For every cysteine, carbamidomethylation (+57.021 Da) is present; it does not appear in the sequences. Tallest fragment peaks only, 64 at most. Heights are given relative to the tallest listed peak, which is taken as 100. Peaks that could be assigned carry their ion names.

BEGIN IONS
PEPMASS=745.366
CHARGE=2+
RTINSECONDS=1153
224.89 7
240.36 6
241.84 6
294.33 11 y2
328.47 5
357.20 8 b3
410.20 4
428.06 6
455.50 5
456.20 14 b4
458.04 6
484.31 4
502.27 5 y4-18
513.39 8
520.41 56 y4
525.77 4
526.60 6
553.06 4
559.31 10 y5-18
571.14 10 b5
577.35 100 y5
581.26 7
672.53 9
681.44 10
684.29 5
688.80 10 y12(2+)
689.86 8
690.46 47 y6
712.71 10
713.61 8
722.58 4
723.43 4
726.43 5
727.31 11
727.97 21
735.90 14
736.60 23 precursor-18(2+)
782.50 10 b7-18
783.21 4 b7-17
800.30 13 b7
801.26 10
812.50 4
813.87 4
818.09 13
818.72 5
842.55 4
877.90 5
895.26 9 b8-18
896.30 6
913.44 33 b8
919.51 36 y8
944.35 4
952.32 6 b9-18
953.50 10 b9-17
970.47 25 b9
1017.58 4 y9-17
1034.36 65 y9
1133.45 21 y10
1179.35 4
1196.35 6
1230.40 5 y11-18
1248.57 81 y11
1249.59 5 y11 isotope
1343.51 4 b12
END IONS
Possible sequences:
1) LQDVDTQLGPEM[Oxidation]K (high)
Chemical formula: C62H104N16O24S
Monoisotopic mass: 1488.7130 Da
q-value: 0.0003
Species: Acetobacterium wieringae

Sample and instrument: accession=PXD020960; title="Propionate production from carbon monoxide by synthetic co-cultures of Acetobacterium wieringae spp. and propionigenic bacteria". Species in the dataset: Acetobacterium wieringae and Anaerotignum neopropionicum DSM 3847. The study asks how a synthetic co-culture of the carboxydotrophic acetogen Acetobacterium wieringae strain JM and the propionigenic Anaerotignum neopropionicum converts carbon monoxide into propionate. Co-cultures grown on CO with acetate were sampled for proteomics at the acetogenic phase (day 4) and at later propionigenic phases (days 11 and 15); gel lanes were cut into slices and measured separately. Recorded for this sample: strain: Acetobacterium wieringae strain JM + Anaerotignum neopropionicum DSM 3847; material: cell pellet; treatment: carbon monoxide with 20 mM acetate; medium: basal medium with 1 mM formate, 0.1 g/L yeast extract, 20 mM acetate, CO/N2/CO2 (50:30:20) headspace; time: day 4; extract: SDS lysate, in-gel trypsin digest; fraction: gel slice 1. Proteolysis: trypsin. The fragmentation method was CID, and the measurements were made on LTQ Orbitrap. Fragment masses are of low resolution, good to about 0.5 m/z.